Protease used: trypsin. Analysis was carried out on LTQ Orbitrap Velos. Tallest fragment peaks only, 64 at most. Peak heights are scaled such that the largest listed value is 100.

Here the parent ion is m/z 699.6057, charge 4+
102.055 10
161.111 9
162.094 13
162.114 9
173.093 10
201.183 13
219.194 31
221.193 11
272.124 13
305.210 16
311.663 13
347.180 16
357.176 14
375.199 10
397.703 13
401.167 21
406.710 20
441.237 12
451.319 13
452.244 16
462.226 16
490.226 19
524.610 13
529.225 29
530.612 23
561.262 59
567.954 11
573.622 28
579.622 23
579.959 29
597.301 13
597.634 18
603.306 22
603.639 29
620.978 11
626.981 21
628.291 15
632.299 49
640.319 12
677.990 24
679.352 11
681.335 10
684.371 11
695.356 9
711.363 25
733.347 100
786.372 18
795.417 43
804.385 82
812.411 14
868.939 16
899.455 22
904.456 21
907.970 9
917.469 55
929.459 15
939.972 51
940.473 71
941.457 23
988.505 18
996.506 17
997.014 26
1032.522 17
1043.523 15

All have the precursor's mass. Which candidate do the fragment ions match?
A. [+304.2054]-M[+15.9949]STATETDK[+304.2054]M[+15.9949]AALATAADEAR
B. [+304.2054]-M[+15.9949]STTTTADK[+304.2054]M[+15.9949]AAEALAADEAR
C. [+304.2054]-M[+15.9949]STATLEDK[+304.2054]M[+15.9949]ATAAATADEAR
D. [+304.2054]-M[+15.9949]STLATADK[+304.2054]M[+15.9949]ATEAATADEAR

Candidate A, [+304.2054]-M[+15.9949]STATETDK[+304.2054]M[+15.9949]AALATAADEAR.

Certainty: firm, 99%
Peak identities: 102.055 -> imm E, 173.093 -> int TA, 305.210 -> tag ion, 375.199 -> y3, 452.244 -> b1, 490.226 -> y4, 561.262 -> y5, 632.299 -> y6, 695.356 -> p-NH3++++, 711.363 -> b4, 733.347 -> y7, 786.372 -> y8-H2O, 795.417 -> b9++, 804.385 -> y8, 812.411 -> b5, 868.939 -> b10++, 899.455 -> y9-H2O, 904.456 -> b11++, 917.469 -> y9, 939.972 -> b12++, 940.473 -> b12++ iso1, 941.457 -> b6, 988.505 -> y10, 996.506 -> b13++, 997.014 -> b13++ iso1